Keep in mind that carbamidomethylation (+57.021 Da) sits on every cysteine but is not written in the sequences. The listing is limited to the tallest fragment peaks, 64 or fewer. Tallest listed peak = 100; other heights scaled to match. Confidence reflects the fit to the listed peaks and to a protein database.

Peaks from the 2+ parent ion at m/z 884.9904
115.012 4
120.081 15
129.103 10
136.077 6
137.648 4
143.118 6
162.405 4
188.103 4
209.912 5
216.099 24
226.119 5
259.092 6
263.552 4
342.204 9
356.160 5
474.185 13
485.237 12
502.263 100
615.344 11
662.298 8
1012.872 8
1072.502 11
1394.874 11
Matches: {"NTEEILLDLLLPGSNK": 0.90}
Molecular formula: C78H133N19O27
Error: +2.5 ppm
Matched intensity: 66%
Backbone bonds with an ion: 4 of 15
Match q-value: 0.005
Observed mass: 1767.966 Da
Residues whose order the peaks leave open: N1-T2, I5-L10, P12-K16
Identified fragments:
129.103 → y1-H2O
188.103 → a2
216.099 → b2
259.092 → internal EE
342.204 → internal LLD
474.185 → b4
485.237 → y5-NH3
502.263 → y5
615.344 → y6

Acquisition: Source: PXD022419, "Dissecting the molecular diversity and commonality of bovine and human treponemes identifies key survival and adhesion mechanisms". Sample conditions: organism: Treponema sp. T19; material: cell pellet. Digestion: trypsin. Instrument used: Q Exactive.